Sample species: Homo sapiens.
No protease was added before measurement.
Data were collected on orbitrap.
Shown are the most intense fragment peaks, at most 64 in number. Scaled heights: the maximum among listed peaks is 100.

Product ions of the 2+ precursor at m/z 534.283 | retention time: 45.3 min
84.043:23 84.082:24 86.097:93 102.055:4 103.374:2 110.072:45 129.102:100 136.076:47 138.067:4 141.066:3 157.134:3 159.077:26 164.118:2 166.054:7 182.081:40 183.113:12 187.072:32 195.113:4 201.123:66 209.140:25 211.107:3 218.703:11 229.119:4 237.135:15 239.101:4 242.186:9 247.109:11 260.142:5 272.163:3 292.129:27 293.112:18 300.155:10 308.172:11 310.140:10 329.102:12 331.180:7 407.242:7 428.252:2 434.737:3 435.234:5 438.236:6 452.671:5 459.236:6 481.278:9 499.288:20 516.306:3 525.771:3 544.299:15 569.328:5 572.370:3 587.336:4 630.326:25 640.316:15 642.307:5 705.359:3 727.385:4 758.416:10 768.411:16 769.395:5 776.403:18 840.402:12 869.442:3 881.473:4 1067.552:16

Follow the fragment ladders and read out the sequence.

The precursor at m/z 534.283, charge 2+, has a neutral mass of 1066.551 Da.

y ladder, starting at 19.018 for water plus a proton, read from the C-terminus:
y1 182.081: +163.063 = Y
y2 310.140: +128.059 = Q
y3 438.236: +128.096 = K
y5 640.316: +202.080 = a gap (could be A + M, or C + V, or T + T, in either order)
y6 768.411: +128.095 = K
From the last y ion to the whole peptide (MH+): 299.15 = a gap (could be L/I + W, in either order)

b ladder, read from the N-terminal end, beginning with a proton (1.007):
b ion 187.072: +186.065 = a gap (could be W, or A + D, or E + G, in either order)
b ion 300.155: +113.083 = L/I
b ion 428.252: +128.097 = K
b ion 499.288: +71.036 = A
b ion 630.326: +131.038 = M
b ion 758.416: +128.090 = K
Last b ion to whole peptide (MH+, less water): 291.13 = a gap (could be Q + Y, in either order)

The steps fix [186.065]LKAMKQY, where a mass stands for residues that they leave open. I and L are not distinguished.

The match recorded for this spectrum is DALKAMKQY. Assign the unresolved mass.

186.065 = DA (calculated 186.064)
Whole peptide: calculated 1066.548 Da, measured 1066.551.

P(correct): 99%
Marked peaks:
ion	m/z
y1+ +Y	182.081
y2+ +Q	310.140
y3+ +K	438.236
y5+ +AM	640.316
y6+ +K	768.411
b2+ +DA	187.072
b3+ +L	300.155
b4+ +K	428.252
b5+ +A	499.288
b6+ +M	630.326
b7+ +K	758.416
y2-H2O+	292.129
y2-NH3+	293.112
b5-H2O+	481.278
b8-H2O++	434.737
b8-NH3++	435.234
a2+	159.077
a3+	272.163
prec-NH3++	525.771
prec+	1067.552
int(LK)	242.186
int(MK)	260.142
int(KAM)	331.180
int(AMKQ)	459.236
imm Q-NH3	84.043
imm K-NH3	84.082
imm L/I	86.097
imm Y	136.076